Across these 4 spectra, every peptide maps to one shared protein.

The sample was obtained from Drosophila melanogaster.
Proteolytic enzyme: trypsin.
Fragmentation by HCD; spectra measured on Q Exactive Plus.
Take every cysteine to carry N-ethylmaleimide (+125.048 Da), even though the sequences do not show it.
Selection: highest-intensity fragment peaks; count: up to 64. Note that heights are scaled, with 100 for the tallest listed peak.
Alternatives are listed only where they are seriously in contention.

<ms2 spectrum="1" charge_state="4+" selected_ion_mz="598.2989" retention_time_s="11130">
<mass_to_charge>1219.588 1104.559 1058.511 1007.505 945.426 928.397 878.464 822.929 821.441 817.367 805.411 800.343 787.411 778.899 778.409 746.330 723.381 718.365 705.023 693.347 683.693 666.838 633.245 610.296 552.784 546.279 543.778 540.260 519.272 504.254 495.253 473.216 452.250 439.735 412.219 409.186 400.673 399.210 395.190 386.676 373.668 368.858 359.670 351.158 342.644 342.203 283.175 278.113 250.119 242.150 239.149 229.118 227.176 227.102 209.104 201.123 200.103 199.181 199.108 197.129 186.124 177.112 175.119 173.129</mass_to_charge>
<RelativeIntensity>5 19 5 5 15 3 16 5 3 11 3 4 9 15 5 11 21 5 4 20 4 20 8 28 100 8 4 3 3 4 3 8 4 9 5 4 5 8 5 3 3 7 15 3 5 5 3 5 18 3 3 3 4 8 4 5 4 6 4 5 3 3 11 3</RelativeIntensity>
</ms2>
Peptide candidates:
1) NYAHM(+15.99)IAQLLDPEGKFFSHR (0.99)
Ion assignments: 175.119 [y1] | 186.124 [GK internal] | 199.108 [PE-CO internal] | 199.181 [LL-CO internal] | 200.103 [AQ internal] | 201.123 [LD-CO internal] | 209.104 [AH internal] | 227.102 [PE internal] | 227.176 [LL internal] | 229.118 [LD internal] | 242.150 [QL internal] | 250.119 [a2] | 278.113 [b2] | 342.203 [LLD internal] | 368.858 [y9³⁺] | 373.668 [b6²⁺] | 399.210 [y3] | 400.673 [b7-NH3²⁺] | 409.186 [b7²⁺] | 412.219 [PEGK internal] | 439.735 [y7²⁺] | 473.216 [b8²⁺] | 495.253 [y8-H2O²⁺] | 504.254 [y8²⁺] | 543.778 [y9-H2O²⁺] | 546.279 [y4] | 552.784 [y9²⁺] | 610.296 [y10²⁺] | 633.245 [b5] | 666.838 [y11²⁺] | 693.347 [y5] | 705.023 [y18³⁺] | 723.381 [y12²⁺] | 746.330 [b6] | 778.409 [y13-H2O²⁺] | 778.899 [y13-NH3²⁺] | 787.411 [y13²⁺] | 800.343 [b7-NH3] | 817.367 [b7] | 821.441 [y6] | 822.929 [y14²⁺] | 878.464 [y7] | 928.397 [b8-NH3] | 945.426 [b8] | 1007.505 [y8] | 1058.511 [b9] | 1104.559 [y9] | 1219.588 [y10]

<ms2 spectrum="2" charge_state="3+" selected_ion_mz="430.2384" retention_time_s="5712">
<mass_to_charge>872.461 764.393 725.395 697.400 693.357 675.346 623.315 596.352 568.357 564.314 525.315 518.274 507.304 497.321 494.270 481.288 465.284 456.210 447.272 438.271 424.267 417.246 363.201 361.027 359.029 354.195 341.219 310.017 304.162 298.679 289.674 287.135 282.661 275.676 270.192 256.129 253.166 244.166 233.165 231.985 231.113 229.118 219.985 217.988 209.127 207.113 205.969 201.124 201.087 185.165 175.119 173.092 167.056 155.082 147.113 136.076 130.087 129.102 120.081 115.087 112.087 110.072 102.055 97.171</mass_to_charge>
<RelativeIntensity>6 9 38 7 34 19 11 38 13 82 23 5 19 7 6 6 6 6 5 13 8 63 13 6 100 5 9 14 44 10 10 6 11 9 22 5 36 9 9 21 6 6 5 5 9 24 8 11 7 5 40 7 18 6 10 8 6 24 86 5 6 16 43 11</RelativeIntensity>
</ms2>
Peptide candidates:
1) LRPGTAEFLER (0.99)
Ion assignments: 102.055 [imm E] | 112.087 [imm R-NH3] | 120.081 [imm F] | 155.082 [PG internal] | 173.092 [TA internal] | 175.119 [y1] | 201.087 [AE internal] | 209.127 [y3²⁺] | 253.166 [b2-NH3] | 256.129 [PGT internal] | 270.192 [b2] | 282.661 [y4²⁺] | 287.135 [y2-NH3] | 289.674 [b6-H2O²⁺] | 298.679 [b6²⁺] | 304.162 [y2] | 354.195 [b7-H2O²⁺] | 363.201 [b7²⁺] | 417.246 [y3] | 424.267 [b4] | 456.210 [PGTAE internal] | 497.321 [a5] | 507.304 [b5-H2O] | 525.315 [b5] | 564.314 [y4] | 568.357 [a6] | 596.352 [b6] | 675.346 [y5-H2O] | 693.357 [y5] | 697.400 [a7] | 725.395 [b7] | 764.393 [y6] | 872.461 [b8]

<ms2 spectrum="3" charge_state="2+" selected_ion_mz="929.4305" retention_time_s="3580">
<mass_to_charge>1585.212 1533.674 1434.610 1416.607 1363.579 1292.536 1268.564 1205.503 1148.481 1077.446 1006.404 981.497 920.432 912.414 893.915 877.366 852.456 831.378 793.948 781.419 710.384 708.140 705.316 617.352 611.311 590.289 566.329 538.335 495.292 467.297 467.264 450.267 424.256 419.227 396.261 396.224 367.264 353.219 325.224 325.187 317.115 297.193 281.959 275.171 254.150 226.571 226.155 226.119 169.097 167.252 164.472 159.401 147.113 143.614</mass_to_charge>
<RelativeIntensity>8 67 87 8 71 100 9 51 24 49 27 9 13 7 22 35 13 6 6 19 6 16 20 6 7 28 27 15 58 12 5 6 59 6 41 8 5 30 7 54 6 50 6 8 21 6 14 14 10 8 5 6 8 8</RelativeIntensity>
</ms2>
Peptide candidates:
1) APGVVAASGAAEGDDGGGGSGAK (0.99)
Ion assignments: 147.113 [y1] | 169.097 [b2] | 226.119 [b3] | 254.150 [PGV internal] | 275.171 [y3] | 297.193 [a4] | 325.187 [b4] | 353.219 [PGVV internal] | 396.261 [a5] | 419.227 [y5] | 424.256 [b5] | 467.297 [a6] | 495.292 [b6] | 538.335 [a7] | 566.329 [b7] | 590.289 [y8] | 705.316 [y9] | 710.384 [b9] | 781.419 [b10] | 852.456 [b11] | 877.366 [y11] | 893.915 [y22²⁺] | 920.432 [parent-H2O²⁺] | 981.497 [b12] | 1006.404 [y12] | 1077.446 [y13] | 1148.481 [y14] | 1205.503 [y15] | 1268.564 [b15] | 1292.536 [y16] | 1363.579 [y17] | 1416.607 [y18-H2O] | 1434.610 [y18] | 1533.674 [y19]

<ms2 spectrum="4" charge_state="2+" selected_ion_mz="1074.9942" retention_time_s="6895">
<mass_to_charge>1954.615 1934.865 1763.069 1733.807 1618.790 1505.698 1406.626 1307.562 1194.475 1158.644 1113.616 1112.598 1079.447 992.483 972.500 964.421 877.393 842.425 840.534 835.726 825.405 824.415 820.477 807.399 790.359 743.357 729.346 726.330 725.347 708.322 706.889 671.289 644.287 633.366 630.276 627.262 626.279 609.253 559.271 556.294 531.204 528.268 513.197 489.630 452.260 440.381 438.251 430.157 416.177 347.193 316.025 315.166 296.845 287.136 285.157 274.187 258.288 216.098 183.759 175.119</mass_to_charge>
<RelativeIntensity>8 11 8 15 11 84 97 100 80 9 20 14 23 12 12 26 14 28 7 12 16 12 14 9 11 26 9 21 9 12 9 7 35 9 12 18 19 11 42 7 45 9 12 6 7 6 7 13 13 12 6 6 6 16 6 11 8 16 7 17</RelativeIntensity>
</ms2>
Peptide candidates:
1) TNAEDIVVIDDSSSGSPDAEK (0.99)
Ion assignments: 216.098 [b2] | 287.136 [b3] | 347.193 [y3] | 416.177 [b4] | 430.157 [NAED internal] | 513.197 [b5-H2O] | 531.204 [b5] | 559.271 [y5] | 626.279 [b6-H2O] | 627.262 [b6-NH3] | 644.287 [b6] | 725.347 [b7-H2O] | 726.330 [b7-NH3] | 743.357 [b7] | 790.359 [y8] | 824.415 [b8-H2O] | 825.405 [b8-NH3] | 842.425 [b8] | 877.393 [y9] | 964.421 [y10] | 1079.447 [y11] | 1194.475 [y12] | 1307.562 [y13] | 1406.626 [y14] | 1505.698 [y15] | 1618.790 [y16] | 1733.807 [y17]

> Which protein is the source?
RNA polymerase II subunit A C-terminal domain phosphatase (Fcp1, Q8MQY2).

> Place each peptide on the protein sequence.
APGVVAASGAAEGDDGGGGSGAK (34-56), LRPGTAEFLER (266-276), NYAHMIAQLLDPEGKFFSHR (292-311), TNAEDIVVIDDSSSGSPDAEK (468-488).

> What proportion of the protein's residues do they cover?
Coverage by residue: 75 of 896 (8%).